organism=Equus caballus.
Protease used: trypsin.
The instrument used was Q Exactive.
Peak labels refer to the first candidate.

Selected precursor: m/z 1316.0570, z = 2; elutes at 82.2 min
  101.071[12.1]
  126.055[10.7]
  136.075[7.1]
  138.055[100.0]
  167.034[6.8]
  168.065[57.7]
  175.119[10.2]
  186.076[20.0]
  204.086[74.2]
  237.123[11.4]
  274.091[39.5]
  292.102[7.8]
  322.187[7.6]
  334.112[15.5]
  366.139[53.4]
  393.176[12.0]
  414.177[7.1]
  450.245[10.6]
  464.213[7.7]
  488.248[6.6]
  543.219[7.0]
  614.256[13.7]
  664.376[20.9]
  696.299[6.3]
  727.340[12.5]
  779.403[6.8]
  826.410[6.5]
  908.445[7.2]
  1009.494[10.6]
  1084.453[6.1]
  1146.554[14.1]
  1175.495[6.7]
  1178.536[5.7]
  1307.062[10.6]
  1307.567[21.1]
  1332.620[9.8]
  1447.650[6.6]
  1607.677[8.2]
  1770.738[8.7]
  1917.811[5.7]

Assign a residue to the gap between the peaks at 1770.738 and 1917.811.
Observed difference: 147.073. Matching residue: phenylalanine (F). Residue mass: 147.068.

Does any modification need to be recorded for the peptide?
Yes. On the peptide: carbamidomethylation on C9 and deamidation on N12.

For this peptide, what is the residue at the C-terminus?
R, that is, arginine.

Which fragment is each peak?
175.119 y1 +R, 322.187 y2 +F, 450.245 y3 +Q, 664.376 y5 +TI, 779.403 y6 +D, 908.445 y7 +E, 1009.494 y8 +T, 1146.554 y9 +H, 1332.620 y11 +AN(deam), 1447.650 y12 +D, 1607.677 y13 +C(cam), 1770.738 y14 +Y, 1917.811 y15 +F, 1084.453 y17++ +SY, 393.176 b3 +TYQ, 464.213 b4 +A, 1175.495 y19-NH3++, 696.299 b6-H2O, 237.123 a2, 1307.062 p-H2O++, 101.071 imm(Q), 136.075 imm(Y), 1307.567 p-H2O++ 13C

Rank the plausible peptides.
* TYQASYFYC(cam)DAN(deam)HTEDTIQFR (98%)

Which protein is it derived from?
Lipocalin/cytosolic fatty-acid binding domain-containing protein (LOC100050100, A0A9L0RPN5), residues 61 to 81.

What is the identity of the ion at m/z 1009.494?
That peak, m/z 1009.494, is y8: the last 8 residues (TEDTIQFR), charge 1+.

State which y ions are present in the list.
y1, y2, y3, y5, y6, y7, y8, y9, y11, y12, y13, y14, y15 and y17.

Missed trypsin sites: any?
No, none.